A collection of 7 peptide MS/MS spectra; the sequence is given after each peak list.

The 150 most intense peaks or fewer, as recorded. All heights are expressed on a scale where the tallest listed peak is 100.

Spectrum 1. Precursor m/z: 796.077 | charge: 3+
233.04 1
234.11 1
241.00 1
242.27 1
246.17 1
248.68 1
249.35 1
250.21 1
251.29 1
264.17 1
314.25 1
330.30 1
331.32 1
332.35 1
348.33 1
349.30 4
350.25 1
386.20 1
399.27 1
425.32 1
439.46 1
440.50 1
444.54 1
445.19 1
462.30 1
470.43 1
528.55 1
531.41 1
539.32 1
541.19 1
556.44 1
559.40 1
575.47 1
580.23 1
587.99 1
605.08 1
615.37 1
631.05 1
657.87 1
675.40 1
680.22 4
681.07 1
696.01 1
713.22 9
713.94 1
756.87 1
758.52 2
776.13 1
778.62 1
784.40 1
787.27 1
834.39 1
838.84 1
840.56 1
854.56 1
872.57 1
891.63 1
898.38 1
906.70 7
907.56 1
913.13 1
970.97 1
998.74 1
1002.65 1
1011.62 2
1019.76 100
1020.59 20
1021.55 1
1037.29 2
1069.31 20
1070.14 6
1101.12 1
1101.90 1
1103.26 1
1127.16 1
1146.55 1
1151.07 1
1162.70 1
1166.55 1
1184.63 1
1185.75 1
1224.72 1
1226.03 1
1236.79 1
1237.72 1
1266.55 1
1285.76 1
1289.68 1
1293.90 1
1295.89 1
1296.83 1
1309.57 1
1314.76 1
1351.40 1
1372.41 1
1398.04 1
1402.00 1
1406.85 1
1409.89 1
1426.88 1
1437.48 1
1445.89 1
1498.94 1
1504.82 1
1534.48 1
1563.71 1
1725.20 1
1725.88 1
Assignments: 906.70 [y14^2], 1019.76 [y16^2], 680.22 [y16^3], 1069.31 [y17^2], 713.22 [y17^3], 349.30 [b3], 1037.29 [b17^2], 350.25 [b3 iso1]
What it could be:
1. LK(+8.01)VPEPVNQNIYEMNR(+10.01)EER(+10.01) | 0.90
Modified residues: a heavy SILAC label on K2, a heavy SILAC label on R16 and a heavy SILAC label on R19

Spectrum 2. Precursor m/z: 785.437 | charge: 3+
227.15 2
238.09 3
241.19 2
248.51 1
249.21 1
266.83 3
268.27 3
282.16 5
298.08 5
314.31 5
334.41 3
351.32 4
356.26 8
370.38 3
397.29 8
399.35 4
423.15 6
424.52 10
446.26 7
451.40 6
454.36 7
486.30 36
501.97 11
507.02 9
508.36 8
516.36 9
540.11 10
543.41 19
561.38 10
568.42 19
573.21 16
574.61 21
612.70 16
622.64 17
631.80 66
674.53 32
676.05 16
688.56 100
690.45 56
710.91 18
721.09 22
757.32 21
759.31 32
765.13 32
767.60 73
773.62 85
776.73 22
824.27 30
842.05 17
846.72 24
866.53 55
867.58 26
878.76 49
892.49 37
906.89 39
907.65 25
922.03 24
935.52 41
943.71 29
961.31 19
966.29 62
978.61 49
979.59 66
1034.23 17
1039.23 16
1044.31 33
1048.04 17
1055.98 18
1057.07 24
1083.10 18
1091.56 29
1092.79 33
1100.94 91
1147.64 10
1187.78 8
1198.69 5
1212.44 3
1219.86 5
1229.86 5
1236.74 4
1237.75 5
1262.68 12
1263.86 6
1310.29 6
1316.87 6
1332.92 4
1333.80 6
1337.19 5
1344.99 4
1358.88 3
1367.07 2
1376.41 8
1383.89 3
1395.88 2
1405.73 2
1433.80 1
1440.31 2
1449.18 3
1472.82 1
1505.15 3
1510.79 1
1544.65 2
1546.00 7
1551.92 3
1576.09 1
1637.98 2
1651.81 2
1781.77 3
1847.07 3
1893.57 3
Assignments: 268.27 [y2], 399.35 [y3], 486.30 [y4], 543.41 [y5], 690.45 [y6], 892.49 [y8], 979.59 [y9], 1092.79 [y10], 1262.68 [b13], 631.80 [b13^2], 688.56 [b14^2], 906.89 [b18^2], 1044.31 [b21^2], 1100.94 [b22^2], 1546.00 [b16-18], 773.62 [b16-18^2], 1091.56 [b22-18^2], 397.29 [a4], 978.61 [b9 or b20^2], 1263.86 [b13 iso1]
What it could be:
1. SNSK(+8.01)DIVLIGAGVLSTTFGSMLK(+8.01) | 0.99
Modified residues: a heavy SILAC label on K4 and a heavy SILAC label on K23

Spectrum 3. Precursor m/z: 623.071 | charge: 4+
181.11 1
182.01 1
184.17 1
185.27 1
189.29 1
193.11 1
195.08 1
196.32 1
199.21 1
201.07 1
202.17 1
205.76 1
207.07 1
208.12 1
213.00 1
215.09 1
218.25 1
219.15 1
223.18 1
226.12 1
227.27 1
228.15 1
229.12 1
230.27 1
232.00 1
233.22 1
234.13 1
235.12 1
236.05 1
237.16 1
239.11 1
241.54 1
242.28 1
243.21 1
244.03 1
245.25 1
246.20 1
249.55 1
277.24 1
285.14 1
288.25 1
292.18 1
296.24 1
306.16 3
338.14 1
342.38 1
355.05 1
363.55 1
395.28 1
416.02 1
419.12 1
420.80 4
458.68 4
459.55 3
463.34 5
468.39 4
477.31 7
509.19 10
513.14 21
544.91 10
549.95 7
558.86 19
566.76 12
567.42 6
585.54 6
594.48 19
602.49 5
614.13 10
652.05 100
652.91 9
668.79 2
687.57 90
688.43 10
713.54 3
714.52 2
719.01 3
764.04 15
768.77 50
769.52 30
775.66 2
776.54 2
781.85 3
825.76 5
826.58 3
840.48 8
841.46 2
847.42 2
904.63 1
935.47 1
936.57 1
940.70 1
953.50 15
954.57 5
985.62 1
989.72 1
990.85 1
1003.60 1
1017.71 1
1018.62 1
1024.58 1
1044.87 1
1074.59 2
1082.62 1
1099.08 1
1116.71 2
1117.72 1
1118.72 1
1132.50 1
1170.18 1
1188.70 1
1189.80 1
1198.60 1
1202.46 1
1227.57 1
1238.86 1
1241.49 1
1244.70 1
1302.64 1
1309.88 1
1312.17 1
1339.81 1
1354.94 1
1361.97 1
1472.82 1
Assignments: 509.19 [y8^2], 566.76 [y9^2], 652.05 [y11^2], 687.57 [y12^2], 458.68 [y12^3], 768.77 [y13^2], 513.14 [y13^3], 825.76 [y14^2], 764.04 [y19^3], 840.48 [b7], 420.80 [b7^2], 953.50 [b8], 477.31 [b8^2], 558.86 [b9^2], 594.48 [b10^2], 544.91 [y14-18^3], 841.46 [b7 iso1], 954.57 [b8 iso1]
What it could be:
1. AEER(+10.01)NDDLYAGIDLINNK(+8.01)LER(+10.01) | 0.99
Modified residues: a heavy SILAC label on R4, a heavy SILAC label on K18 and a heavy SILAC label on R21

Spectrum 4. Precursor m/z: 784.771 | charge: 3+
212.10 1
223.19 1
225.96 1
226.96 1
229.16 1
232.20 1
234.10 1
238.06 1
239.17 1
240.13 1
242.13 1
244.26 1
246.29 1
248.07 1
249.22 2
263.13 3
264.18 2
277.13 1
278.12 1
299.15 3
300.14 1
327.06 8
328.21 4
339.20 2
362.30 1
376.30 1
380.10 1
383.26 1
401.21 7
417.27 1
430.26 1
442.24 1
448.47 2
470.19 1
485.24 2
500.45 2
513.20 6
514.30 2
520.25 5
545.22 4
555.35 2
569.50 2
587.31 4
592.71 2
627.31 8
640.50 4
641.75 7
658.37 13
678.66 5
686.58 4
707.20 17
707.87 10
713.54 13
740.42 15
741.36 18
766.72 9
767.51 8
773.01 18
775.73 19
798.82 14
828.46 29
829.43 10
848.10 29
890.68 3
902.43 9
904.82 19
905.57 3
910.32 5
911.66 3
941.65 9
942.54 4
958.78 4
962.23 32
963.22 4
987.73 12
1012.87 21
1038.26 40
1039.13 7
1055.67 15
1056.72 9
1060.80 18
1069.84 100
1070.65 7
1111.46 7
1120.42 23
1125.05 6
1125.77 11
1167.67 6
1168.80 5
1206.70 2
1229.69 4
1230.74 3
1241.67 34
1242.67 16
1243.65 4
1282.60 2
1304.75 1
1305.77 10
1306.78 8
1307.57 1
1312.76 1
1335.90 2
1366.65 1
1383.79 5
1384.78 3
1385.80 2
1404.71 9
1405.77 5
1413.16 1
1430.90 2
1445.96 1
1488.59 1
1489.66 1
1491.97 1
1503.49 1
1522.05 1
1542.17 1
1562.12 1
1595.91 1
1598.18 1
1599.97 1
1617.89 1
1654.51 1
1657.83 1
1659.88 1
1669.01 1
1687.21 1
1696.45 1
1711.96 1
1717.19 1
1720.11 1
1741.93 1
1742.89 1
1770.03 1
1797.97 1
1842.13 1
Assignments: 798.82 [y14^2], 848.10 [y15^2], 904.82 [y16^2], 962.23 [y17^2], 1012.87 [y18^2], 1069.84 [y19^2], 713.54 [y19^3], 1120.42 [y20^2], 545.22 [b5], 658.37 [b6], 828.46 [b8], 1060.80 [y19-18^2], 740.42 [b7-17], 555.35 [b11-18^2], 941.65 [b9 or y8-18], 829.43 [b8 iso1]
What it could be:
1. LTNTDIVALEGEHK(+8.01)ELEALIK(+8.01) | 0.99
Modified residues: a heavy SILAC label on K14 and a heavy SILAC label on K21

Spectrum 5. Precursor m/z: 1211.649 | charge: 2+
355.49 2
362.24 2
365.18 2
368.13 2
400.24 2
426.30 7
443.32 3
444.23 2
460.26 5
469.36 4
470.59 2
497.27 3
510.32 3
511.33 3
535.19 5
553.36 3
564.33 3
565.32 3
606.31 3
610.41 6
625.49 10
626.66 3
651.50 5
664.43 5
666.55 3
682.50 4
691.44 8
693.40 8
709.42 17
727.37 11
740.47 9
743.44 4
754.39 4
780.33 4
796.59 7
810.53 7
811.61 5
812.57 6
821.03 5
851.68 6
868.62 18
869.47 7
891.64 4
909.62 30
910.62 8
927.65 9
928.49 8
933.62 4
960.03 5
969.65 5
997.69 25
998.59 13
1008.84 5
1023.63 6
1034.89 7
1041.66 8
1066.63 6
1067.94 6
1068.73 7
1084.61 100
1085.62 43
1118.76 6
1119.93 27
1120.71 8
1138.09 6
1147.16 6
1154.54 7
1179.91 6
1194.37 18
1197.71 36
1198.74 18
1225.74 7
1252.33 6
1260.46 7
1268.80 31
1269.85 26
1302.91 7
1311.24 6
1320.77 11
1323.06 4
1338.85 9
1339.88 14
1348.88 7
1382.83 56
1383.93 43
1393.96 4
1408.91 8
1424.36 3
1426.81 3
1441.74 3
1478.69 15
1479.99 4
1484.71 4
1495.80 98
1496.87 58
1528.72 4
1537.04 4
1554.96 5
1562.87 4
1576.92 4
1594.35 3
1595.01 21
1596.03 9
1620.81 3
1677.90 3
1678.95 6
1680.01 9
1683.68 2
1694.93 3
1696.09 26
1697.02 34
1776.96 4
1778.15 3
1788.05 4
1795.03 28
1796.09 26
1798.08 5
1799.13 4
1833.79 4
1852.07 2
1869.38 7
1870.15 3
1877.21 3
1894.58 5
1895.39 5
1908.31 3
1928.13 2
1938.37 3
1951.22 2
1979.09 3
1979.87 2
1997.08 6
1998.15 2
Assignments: 355.49 [y3], 426.30 [y4], 625.49 [y6], 740.47 [y7], 868.62 [y8], 997.69 [y9], 1084.61 [y10], 1197.71 [y11], 1268.80 [y12], 1382.83 [y13], 1495.80 [y14], 1595.01 [y15], 1696.09 [y16], 1795.03 [y17], 1119.93 [y22^2], 727.37 [b8], 927.65 [b10], 1225.74 [b13], 1338.85 [b14], 1554.96 [b16], 1798.08 [b18], 1997.08 [b20], 1066.63 [y10-18], 1576.92 [y15-18], 1877.21 [y18-17], 511.33 [b6-18], 610.41 [b7-18], 709.42 [b8-18], 810.53 [b9-18], 909.62 [b10-18], 1320.77 [b14-18], 1408.91 [b15-17], 1537.04 [b16-18], 1852.07 [b19-17], 1979.09 [b20-18], 400.24 [a5], 626.66 [y6 iso1], 869.47 [y8 iso1], 910.62 [b10-18 iso1], 998.59 [y9 iso1], 1085.62 [y10 iso1], 1198.74 [y11 iso1], 1269.85 [y12 iso1], 1383.93 [y13 iso1], 1496.87 [y14 iso1], 1596.03 [y15 iso1], 1796.09 [y17 iso1], 1799.13 [b18 iso1], 1998.15 [b20 iso1]
What it could be:
1. LAGEGTVVTVLNAISEQDAQASIK(+8.01) | 0.99
Modified residues: a heavy SILAC label on K24

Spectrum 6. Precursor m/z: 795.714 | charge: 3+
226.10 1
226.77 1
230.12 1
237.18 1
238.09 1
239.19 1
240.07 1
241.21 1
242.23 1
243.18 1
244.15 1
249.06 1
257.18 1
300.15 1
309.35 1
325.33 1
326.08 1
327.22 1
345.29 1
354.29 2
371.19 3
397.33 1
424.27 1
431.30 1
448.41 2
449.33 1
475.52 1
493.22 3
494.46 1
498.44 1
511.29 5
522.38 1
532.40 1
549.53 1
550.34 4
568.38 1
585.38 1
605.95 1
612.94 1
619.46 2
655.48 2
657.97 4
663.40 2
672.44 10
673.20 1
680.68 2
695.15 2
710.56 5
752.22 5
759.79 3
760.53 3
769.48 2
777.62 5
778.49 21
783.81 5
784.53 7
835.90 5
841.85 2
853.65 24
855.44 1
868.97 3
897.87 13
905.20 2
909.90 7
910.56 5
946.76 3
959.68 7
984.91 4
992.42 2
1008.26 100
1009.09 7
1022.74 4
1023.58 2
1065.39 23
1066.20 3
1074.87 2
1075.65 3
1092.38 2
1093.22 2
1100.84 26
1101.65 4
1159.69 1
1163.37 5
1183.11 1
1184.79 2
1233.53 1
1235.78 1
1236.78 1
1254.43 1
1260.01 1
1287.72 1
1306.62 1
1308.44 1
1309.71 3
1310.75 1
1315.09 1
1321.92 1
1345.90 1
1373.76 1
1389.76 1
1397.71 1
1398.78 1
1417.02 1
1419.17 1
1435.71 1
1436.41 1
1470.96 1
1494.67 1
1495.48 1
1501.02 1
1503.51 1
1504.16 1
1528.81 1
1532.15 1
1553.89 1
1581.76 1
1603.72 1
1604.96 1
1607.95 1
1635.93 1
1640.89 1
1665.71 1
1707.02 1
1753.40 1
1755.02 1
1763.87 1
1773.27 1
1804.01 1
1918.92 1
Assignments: 1309.71 [y11], 655.48 [y11^2], 752.22 [y13^2], 853.65 [y15^2], 909.90 [y16^2], 959.68 [y17^2], 1008.26 [y18^2], 672.44 [y18^3], 1065.39 [y19^2], 710.56 [y19^3], 1100.84 [y20^2], 371.19 [b4], 550.34 [b6-17], 663.40 [b7-17], 1310.75 [y11 iso1]
What it could be:
1. ANANPVITTGHPDFSEDMLYGK(+8.01) | 0.99
Modified residues: a heavy SILAC label on K22

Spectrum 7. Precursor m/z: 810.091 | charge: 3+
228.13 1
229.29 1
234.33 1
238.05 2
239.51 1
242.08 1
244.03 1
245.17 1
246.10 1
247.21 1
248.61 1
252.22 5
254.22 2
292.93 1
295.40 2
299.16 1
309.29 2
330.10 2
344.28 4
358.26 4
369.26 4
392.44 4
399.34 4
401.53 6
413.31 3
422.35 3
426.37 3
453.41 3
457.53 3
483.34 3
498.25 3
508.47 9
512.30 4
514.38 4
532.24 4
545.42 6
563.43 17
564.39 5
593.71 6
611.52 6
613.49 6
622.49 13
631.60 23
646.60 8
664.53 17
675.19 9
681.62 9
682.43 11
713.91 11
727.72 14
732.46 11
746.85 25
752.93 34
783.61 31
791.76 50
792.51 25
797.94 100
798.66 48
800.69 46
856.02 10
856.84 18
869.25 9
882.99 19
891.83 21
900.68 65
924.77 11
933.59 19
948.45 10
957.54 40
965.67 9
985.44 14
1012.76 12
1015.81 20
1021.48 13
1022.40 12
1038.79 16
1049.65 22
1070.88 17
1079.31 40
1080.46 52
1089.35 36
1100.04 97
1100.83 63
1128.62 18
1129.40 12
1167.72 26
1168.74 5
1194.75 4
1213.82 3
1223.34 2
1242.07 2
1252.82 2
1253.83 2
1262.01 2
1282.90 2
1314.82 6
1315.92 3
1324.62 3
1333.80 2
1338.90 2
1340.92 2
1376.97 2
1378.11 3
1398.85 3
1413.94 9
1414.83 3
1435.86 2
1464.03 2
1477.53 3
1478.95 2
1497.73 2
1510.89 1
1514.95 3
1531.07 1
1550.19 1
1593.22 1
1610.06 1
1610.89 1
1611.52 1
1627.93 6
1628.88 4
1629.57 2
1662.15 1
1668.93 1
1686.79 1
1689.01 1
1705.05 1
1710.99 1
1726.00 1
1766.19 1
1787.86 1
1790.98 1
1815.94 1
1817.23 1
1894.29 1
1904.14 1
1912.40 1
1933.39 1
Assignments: 252.22 [y2], 563.43 [y5], 664.53 [y6], 401.53 [y7^2], 1015.81 [y9], 508.47 [y9^2], 1262.01 [y11], 631.60 [y11^2], 1376.97 [y12], 732.46 [y13^2], 900.68 [y16^2], 1021.48 [y18^2], 681.62 [y18^3], 1079.31 [y19^2], 752.93 [y20^3], 965.67 [b9], 1167.72 [b11], 1314.82 [b12], 1413.94 [b13], 1514.95 [b14], 1627.93 [b15], 882.99 [b16^2], 933.59 [b17^2], 1038.79 [b19^2], 1089.35 [b20^2], 545.42 [y5-18], 646.60 [y6-18], 783.61 [y7-18], 622.49 [y11-18^2], 856.02 [y15-18^2], 891.83 [y16-18^2], 1012.76 [y18-18^2], 254.22 [b3-18], 369.26 [b4-18], 611.52 [b6-18], 682.43 [b7-18], 924.77 [b17-18^2], 1080.46 [b20-18^2], 800.69 [y14^2 or a8], 948.45 [y17-18^2 or b9-17], 1128.62 [y20^2 or b21-18^2], 564.39 [y5 iso1], 1168.74 [b11 iso1], 1315.92 [b12 iso1], 1414.83 [b13 iso1], 1628.88 [b15 iso1]
What it could be:
1. ATVDEIAQHSDFVTLHTPLTPK(+8.01) | 0.99
Modified residues: a heavy SILAC label on K22

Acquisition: Origin (species): Staphylococcus aureus subsp. aureus str. Newman. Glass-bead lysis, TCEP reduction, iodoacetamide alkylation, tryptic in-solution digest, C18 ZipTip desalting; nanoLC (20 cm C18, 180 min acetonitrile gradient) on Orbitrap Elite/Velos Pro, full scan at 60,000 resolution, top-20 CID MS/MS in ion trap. The protein sample was treated with trypsin for digestion. MS2 resolution: low (0.5 m/z tolerance).